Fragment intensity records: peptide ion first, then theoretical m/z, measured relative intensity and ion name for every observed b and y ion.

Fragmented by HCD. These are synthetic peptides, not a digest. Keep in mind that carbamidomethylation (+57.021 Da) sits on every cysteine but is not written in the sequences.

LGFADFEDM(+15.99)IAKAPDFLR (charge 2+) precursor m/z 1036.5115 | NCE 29
175.119,0.25 y_1
288.203,0.08 y_2
318.181,0.13 b_3
389.218,0.10 b_4
435.271,0.55 y_3
504.245,0.17 b_5
647.351,1.00 y_5
718.388,0.88 y_6
780.356,0.14 b_7
784.893,0.30 y_13 2+
842.406,0.10 y_14 2+
846.483,0.32 y_7
877.925,0.16 y_15 2+
895.383,0.17 b_8
917.520,0.75 y_8
951.459,0.09 y_16 2+
979.969,0.09 y_17 2+
1030.604,0.28 y_9
1042.419,0.10 b_9
1155.503,0.12 b_10
1177.640,0.19 y_10
1292.667,0.22 y_11
1354.635,0.07 b_12
1421.709,0.18 y_12
1425.672,0.20 b_13
1683.805,0.06 y_14

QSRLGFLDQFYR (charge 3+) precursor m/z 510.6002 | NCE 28
175.119,0.12 y_1
216.098,0.02 b_2
243.129,0.02 y_3 2+
271.656,0.02 b_5 2+
307.158,0.04 y_4 2+
338.182,0.25 y_2
345.190,0.06 b_6 2+
364.672,0.06 y_5 2+
372.199,0.01 b_3
401.732,0.03 b_7 2+
421.214,0.05 y_6 2+
459.246,0.08 b_8 2+
485.251,0.58 y_3
494.748,0.01 y_7 2+
523.275,0.02 b_9 2+
542.305,0.11 b_5
596.809,0.01 b_10 2+
613.309,0.57 y_4
657.851,0.06 y_10 2+
678.341,0.01 b_11 2+
689.373,0.57 b_6
701.367,0.21 y_11 2+
728.336,1.00 y_5
802.457,0.12 b_7
841.420,0.15 y_6
917.484,0.12 b_8
988.489,0.01 y_7
1045.542,0.03 b_9

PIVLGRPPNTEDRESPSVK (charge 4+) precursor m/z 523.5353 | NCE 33
147.113,0.15 y_1
211.144,0.21 b_2
246.181,0.03 y_2
310.213,0.07 b_3
401.725,0.03 y_7 2+
459.238,0.06 y_8 2+
485.907,0.02 y_13 3+
517.298,0.01 y_5
554.625,0.01 b_15 3+
556.948,0.13 y_15 3+
594.643,0.25 y_16 3+
615.987,0.01 b_17 3+
627.666,1.00 y_17 3+
646.341,0.02 y_6
665.360,0.21 y_18 3+
728.357,0.06 y_13 2+
806.408,0.02 y_14 2+
834.919,0.05 y_15 2+
891.461,0.07 y_16 2+

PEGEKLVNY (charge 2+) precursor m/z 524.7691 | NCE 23
182.081,0.29 y_1
227.103,0.59 b_2
284.124,0.04 b_3
296.124,0.48 y_2
377.211,0.04 b_7 2+
395.193,0.08 y_3
411.721,0.22 y_7 2+
413.167,0.10 b_4
434.232,0.41 b_8 2+
541.262,0.08 b_5
636.372,0.09 y_5
654.346,0.13 b_6
753.414,0.67 b_7
822.436,1.00 y_7
867.457,0.29 b_8
951.478,0.50 y_8

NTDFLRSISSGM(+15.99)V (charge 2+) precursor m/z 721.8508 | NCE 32
118.086,0.08 y_1
216.098,0.88 b_2
265.122,0.67 y_2
322.143,0.39 y_3
331.125,0.29 b_3
409.175,0.11 y_4
474.251,0.06 b_8 2+
478.193,0.19 b_4
496.207,0.21 y_5
517.767,0.05 b_9 2+
589.794,0.07 b_11 2+
591.277,0.11 b_5
747.378,0.24 b_6
834.410,0.37 b_7
852.424,0.30 y_8
947.495,0.70 b_8
965.508,0.29 y_9
1034.526,0.63 b_9
1112.577,0.26 y_10
1121.559,0.32 b_10
1178.580,1.00 b_11
1227.604,0.39 y_11
1325.615,0.15 b_12